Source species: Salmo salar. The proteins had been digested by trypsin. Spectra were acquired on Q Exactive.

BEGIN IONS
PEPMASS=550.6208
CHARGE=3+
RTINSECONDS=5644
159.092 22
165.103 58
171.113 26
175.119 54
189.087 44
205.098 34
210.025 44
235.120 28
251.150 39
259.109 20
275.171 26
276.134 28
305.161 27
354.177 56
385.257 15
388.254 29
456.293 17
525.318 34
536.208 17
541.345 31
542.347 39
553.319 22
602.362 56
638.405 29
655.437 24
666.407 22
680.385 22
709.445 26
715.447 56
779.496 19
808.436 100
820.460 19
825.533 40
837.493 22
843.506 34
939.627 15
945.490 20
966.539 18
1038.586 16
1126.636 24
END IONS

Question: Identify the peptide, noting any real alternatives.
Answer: FQGFGFEQALHLGAK
How sure: secure, 99%

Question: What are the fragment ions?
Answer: 259.109 = b2-NH3; 275.171 = y3; 276.134 = b2; 305.161 = a3; 388.254 = y4; 525.318 = y5; 638.405 = y6; 709.445 = y7; 820.460 = y8-NH3; 837.493 = y8; 966.539 = y9